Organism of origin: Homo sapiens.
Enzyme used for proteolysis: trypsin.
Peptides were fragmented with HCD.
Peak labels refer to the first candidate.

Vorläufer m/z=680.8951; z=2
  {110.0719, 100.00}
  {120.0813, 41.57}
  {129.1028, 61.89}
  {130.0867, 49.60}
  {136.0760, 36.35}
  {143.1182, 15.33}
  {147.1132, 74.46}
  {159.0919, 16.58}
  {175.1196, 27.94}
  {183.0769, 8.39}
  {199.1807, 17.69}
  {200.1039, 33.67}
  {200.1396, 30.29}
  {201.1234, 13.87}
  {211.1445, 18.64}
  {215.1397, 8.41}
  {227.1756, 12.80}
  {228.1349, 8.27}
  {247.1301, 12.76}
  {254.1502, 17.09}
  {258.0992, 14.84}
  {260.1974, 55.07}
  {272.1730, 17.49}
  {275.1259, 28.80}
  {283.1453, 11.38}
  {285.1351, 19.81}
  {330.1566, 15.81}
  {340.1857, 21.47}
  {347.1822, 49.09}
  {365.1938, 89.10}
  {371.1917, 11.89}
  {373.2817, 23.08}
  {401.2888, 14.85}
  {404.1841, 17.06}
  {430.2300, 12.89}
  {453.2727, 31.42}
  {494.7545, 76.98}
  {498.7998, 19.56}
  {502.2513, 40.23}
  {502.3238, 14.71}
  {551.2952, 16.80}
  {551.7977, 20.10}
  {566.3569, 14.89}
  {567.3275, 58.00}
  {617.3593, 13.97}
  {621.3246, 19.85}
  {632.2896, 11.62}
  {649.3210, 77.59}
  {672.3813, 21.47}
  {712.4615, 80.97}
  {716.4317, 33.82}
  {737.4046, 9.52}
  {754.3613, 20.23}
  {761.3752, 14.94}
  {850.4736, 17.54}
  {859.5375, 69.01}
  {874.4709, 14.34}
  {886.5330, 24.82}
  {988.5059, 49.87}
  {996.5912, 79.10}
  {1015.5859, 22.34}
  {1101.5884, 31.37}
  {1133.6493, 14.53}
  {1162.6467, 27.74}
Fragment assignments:
147.1132: y1+ +K
260.1974: y2+ +L
373.2817: y3+ +L
502.3238: y4+ +E
712.4615: y6+ +PL
859.5375: y7+ +F
996.5912: y8+ +H
498.7998: y8++
1133.6493: y9+ +H
567.3275: y9++
228.1349: b2+ +NL
365.1938: b3+ +H
502.2513: b4+ +H
649.3210: b5+ +F
430.2300: b7++ +PL
988.5059: b8+ +E
494.7545: b8++
1101.5884: b9+ +L
551.2952: b9++
129.1028: y1-H2O+
130.0867: y1-NH3+
347.1822: b3-H2O+
632.2896: b5-NH3+
200.1396: a2+
621.3246: a5+
672.3813: p-NH3++
199.1807: int(LL-CO)
211.1445: int(PL)
227.1756: int(LL)
247.1301: int(HH-CO)
275.1259: int(HH)
285.1351: int(HF)
340.1857: int(PLE)
453.2727: int(PLEL)
566.3569: int(PLELL)
110.0719: H immonium
120.0813: F immonium
551.7977: b9++ iso1
Rank 1: NLHHFPLELLK (99%)
Mods: none
Intensity explained: 75%
Bond coverage: 8 of 10
Protein match: Leucine-rich repeat-containing protein 28 (LRRC28, Q86X40)
Organism: Homo sapiens
Observed mass: 1359.776 Da
Residues the ladder does not order: N1-L2, P6-L7